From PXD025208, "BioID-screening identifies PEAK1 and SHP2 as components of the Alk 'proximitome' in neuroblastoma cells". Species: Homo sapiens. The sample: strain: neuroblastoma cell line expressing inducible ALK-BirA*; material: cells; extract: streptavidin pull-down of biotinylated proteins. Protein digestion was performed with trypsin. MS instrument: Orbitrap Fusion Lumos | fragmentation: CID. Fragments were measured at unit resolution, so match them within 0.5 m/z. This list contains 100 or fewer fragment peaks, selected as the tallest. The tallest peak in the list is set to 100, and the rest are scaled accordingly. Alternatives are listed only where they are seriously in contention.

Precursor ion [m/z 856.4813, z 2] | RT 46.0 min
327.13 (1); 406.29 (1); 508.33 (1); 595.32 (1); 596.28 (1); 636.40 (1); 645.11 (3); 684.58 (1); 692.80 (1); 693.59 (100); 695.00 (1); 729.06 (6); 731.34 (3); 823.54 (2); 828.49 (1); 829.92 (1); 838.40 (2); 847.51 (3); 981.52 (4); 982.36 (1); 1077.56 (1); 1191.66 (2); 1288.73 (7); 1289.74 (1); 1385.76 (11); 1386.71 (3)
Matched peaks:
ion	m/z
y(2)+	508.33
y(3)+	595.32
y(7)+	981.52
y(9)+	1191.66
y(10)+	1288.73
y(10)++	645.11
y(11)+	1385.76
y(11)++	693.59
y(12)++	729.06
b(4)+	327.13
b(8)+	731.34
b(9)+	828.49
p-H2O++	847.51
y(7)+ M+1	982.36
y(10)+ M+1	1289.74
y(11)+ M+1	1386.71
Putative peptide: SPAAPPPLPTTSSGK(tmtpro) (confidence 99%)
Share of listed intensity explained: 91% | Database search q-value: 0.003 | Source protein: ALK tyrosine kinase receptor (ALK, Q9UM73) | Protein positions: 1437-1451 | Observed mass: 1710.948 Da